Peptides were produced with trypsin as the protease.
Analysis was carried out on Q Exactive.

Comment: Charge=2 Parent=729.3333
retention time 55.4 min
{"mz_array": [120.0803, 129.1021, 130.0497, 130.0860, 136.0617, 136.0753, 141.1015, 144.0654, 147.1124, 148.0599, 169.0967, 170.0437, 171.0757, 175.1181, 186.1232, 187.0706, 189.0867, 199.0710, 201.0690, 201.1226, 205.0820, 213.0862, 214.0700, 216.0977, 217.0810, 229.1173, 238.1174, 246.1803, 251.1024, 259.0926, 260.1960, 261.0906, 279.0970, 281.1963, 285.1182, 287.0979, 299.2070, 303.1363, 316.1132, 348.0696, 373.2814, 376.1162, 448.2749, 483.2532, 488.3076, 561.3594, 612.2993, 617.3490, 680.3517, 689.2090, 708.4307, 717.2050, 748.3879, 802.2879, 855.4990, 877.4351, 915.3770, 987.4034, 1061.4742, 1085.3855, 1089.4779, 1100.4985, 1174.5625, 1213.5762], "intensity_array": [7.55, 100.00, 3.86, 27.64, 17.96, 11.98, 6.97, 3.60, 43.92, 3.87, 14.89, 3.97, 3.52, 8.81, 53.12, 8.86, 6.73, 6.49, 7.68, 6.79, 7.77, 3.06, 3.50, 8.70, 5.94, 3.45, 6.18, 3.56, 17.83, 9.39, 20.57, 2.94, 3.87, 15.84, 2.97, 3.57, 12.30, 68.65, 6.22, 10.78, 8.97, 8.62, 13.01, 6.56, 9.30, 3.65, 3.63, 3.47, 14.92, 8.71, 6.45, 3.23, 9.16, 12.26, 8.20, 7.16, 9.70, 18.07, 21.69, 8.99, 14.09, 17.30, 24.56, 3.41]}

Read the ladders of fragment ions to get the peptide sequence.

The precursor at m/z 729.3333 with charge 2+ has a neutral mass of 1456.652 Da.

y-ion series, C-terminus onward, starting at 19.018 (water plus a proton):
y1 147.1124: +128.0946 = K
y2 260.1960: +113.0836 = L/I
y3 373.2814: +113.0854 = L/I
y4 488.3076: +115.0262 = D
y5 617.3490: +129.0414 = E
y6 748.3879: +131.0389 = M
y7 877.4351: +129.0472 = E
From the last y ion to the intact peptide (MH+): 580.22 = residues not identified by this step

b ladder (N-terminus first), start = proton (1.007):
b2 186.1232: +185.1159 = maybe G + K; order not shown
b3 299.2070: +113.0838 = L/I
b ion 1085.3855: +786.1785 = residues not identified by this step
Between the last b ion and the whole peptide (MH+ - H2O): 354.26 = residues not identified by this step

Joining the ladders at b 299.2070 and y 877.4351: 282.02 = residues not identified by this step

From these steps alone: <185.1159>L<282.02>EMEDLLK. I and L are not distinguished.

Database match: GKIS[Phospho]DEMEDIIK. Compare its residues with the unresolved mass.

The gap of 185.1159 is GK, calculated 185.116.
The gap of 282.02 is S[Phospho]D, calculated 282.025.
Total: 1456.652 Da calculated, 1456.652 Da from the precursor.

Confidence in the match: 0.99
Assignments:
| m/z | ion |
|---|---|
| 129.1021 | y1-18 |
| 130.0860 | y1-17 |
| 147.1124 | y1 |
| 169.0967 | b2-17 |
| 186.1232 | b2 |
| 201.1226 | DI-28 internal |
| 229.1173 | DI internal |
| 260.1960 | y2 |
| 261.0906 | EM internal |
| 281.1963 | b3-18 |
| 299.2070 | b3 |
| 373.2814 | y3 |
| 376.1162 | DEM internal |
| 483.2532 | b5-98 |
| 488.3076 | y4 |
| 612.2993 | b6-98 |
| 617.3490 | y5 |
| 748.3879 | y6 |
| 877.4351 | y7 |
| 987.4034 | b9-98 |
| 1061.4742 | y9-98 |
| 1085.3855 | b9 |
| 1100.4985 | b10-98 |
| 1174.5625 | y10-98 |
| 1213.5762 | b11-98 |